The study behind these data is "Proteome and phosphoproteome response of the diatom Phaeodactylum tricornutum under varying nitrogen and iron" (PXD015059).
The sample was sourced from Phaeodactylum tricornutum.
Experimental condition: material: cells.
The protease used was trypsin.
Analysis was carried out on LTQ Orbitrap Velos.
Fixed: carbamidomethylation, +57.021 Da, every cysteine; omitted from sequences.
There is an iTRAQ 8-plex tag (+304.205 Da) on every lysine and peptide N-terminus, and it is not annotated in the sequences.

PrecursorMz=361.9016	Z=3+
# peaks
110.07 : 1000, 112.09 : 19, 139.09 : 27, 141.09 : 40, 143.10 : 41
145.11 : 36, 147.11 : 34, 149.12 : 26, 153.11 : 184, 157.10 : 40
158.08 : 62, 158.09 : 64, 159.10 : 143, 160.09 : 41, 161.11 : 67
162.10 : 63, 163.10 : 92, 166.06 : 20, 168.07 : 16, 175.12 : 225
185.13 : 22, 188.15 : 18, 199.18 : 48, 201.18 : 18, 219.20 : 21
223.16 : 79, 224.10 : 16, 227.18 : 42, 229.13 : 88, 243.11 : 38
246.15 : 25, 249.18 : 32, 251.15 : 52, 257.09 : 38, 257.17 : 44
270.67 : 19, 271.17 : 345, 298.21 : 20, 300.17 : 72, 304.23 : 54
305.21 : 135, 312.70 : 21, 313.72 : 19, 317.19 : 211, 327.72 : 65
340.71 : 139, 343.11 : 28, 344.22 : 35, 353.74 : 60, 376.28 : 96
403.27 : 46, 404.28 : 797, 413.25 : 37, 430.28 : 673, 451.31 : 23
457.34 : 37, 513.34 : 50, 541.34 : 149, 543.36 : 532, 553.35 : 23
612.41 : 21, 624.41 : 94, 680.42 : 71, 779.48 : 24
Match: VHLLAAR
ID confidence: 99%
Chemical formula: C42[13C]7H86N15[15N]O11
Theoretical neutral mass: 1082.6867 Da
Matched intensity: 73%
Annotated peaks: 175.12: y1 | 246.15: y2 | 317.19: y3 | 430.28: y4 | 543.36: y5 | 680.42: y6 | 340.71: y6++ | 404.28: b1 | 541.34: b2 | 271.17: b2++ | 327.72: b3++ | 158.09: y1-NH3 | 229.13: y2-NH3 | 300.17: y3-NH3 | 413.25: y4-NH3 | 376.28: a1 | 513.34: a2 | 185.13: int(LA) | 199.18: int(LL-CO) | 223.16: int(HL-CO) | 227.18: int(LL) | 251.15: int(HL) | 298.21: int(LLA) | 110.07: H immonium | 112.09: R-NH3 immonium